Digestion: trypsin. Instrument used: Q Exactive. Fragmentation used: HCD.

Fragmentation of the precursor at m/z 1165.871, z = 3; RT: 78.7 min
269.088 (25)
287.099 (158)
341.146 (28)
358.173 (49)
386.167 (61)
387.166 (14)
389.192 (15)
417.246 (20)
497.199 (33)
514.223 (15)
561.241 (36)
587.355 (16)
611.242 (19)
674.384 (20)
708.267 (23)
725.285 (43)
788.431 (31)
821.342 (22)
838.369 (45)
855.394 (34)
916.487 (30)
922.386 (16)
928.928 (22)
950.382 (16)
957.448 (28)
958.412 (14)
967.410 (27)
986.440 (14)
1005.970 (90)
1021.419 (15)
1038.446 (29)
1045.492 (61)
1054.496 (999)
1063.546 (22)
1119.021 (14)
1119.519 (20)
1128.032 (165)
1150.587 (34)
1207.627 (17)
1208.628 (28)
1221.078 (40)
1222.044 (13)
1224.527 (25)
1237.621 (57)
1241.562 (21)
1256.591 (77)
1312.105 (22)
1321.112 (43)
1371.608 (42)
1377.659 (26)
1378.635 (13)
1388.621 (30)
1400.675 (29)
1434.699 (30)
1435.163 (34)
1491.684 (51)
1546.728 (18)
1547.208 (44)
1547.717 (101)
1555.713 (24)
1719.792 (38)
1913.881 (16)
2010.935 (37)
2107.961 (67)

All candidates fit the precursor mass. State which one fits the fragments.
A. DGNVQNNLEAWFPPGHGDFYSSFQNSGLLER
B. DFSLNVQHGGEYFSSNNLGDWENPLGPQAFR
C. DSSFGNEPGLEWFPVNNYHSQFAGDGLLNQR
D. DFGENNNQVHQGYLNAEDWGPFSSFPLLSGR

Answer: A

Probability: 0.99
Fragment assignments:
| m/z | ion |
|---|---|
| 269.088 | b3-H2O |
| 287.099 | b3 |
| 358.173 | a4 |
| 386.167 | b4 |
| 387.166 | internal-EAW |
| 389.192 | internal-PPGH |
| 417.246 | y3 |
| 497.199 | b5-NH3 |
| 514.223 | b5 |
| 561.241 | internal-PPGHGD |
| 587.355 | y5 |
| 611.242 | b6-NH3 |
| 674.384 | y6 |
| 725.285 | b7-NH3 |
| 788.431 | y7 |
| 838.369 | b8-NH3 |
| 855.394 | b8 |
| 916.487 | y8 |
| 928.928 | y16 2+ |
| 957.448 | y17 2+ |
| 967.410 | b9-NH3 |
| 1005.970 | y18 2+ |
| 1038.446 | b10-NH3 |
| 1045.492 | y19-H2O 2+ |
| 1054.496 | y19 2+ |
| 1063.546 | y9 |
| 1119.021 | y20-H2O 2+ |
| 1119.519 | y20-NH3 2+ |
| 1128.032 | y20 2+ |
| 1150.587 | y10 |
| 1221.078 | y21 2+ |
| 1224.527 | b11-NH3 |
| 1237.621 | y11 |
| 1241.562 | b11 |
| 1256.591 | y22 2+ |
| 1312.105 | y23-H2O 2+ |
| 1321.112 | y23 2+ |
| 1371.608 | b12-NH3 |
| 1377.659 | y24 2+ |
| 1388.621 | b12 |
| 1400.675 | y12 |
| 1434.699 | y25 2+ |
| 1491.684 | y26 2+ |
| 1546.728 | y27-H2O 2+ |
| 1547.208 | y27-NH3 2+ |
| 1547.717 | y27-NH3 2+ isotope |
| 1555.713 | y27 2+ |
| 1719.792 | y15 |
| 1913.881 | y17 |
| 2010.935 | y18 |
| 2107.961 | y19 |